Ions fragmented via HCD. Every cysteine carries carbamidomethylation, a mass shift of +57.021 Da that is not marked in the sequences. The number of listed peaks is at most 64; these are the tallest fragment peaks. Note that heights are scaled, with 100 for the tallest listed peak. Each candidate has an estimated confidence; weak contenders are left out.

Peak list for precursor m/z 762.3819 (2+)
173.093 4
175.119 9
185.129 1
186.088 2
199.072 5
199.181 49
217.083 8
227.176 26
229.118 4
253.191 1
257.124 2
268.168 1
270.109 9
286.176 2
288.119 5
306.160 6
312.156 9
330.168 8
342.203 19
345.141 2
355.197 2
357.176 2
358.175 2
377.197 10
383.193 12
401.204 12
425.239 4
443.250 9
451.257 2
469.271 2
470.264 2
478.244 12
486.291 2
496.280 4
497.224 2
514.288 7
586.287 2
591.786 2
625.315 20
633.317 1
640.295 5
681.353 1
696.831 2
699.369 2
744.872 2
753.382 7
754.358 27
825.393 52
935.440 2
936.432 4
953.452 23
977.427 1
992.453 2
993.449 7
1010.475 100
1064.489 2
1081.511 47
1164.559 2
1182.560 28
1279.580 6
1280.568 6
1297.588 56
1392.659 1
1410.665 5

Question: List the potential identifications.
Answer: ILDTAGQAEFTAMR - almost certain, 99%

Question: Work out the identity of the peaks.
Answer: 173.093 -> int. TA | 175.119 -> y1 | 186.088 -> int. GQ | 199.072 -> int. DT-H2O | 199.181 -> a2 | 217.083 -> int. DT | 227.176 -> b2 | 229.118 -> int. LD | 257.124 -> int. AGQ | 270.109 -> int. DTA-H2O | 288.119 -> int. DTA | 306.160 -> y2 | 312.156 -> int. LDT-H2O | 330.168 -> int. LDT | 342.203 -> b3 | 345.141 -> int. DTAG | 358.175 -> int. TAGQ | 377.197 -> y3 | 401.204 -> int. LDTA | 425.239 -> b4-H2O | 443.250 -> b4 | 478.244 -> y4 | 486.291 -> a5 | 496.280 -> b5-H2O | 497.224 -> y9-NH3^2+ | 514.288 -> b5 | 591.786 -> y11^2+ | 625.315 -> y5 | 640.295 -> y12-H2O^2+ | 681.353 -> b7-H2O | 696.831 -> y13-H2O^2+ | 699.369 -> b7 | 753.382 -> parent-H2O^2+ | 754.358 -> y6 | 825.393 -> y7 | 935.440 -> y8-H2O | 936.432 -> y8-NH3 | 953.452 -> y8 | 993.449 -> y9-NH3 | 1010.475 -> y9 | 1064.489 -> y10-NH3 | 1081.511 -> y10 | 1164.559 -> y11-H2O | 1182.560 -> y11 | 1279.580 -> y12-H2O | 1280.568 -> y12-NH3 | 1297.588 -> y12 | 1392.659 -> y13-H2O | 1410.665 -> y13

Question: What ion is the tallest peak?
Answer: m/z 1010.475 represents y9, namely the last 9 residues (GQAEFTAMR), charge 1+.

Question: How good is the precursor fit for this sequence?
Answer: By calculation the m/z is 762.3798, which means an error of +2.8 ppm.

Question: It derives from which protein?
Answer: GTP-binding protein Rit1 (RIT1, Q92963), residues 73 to 86 (shared; other genes: 1).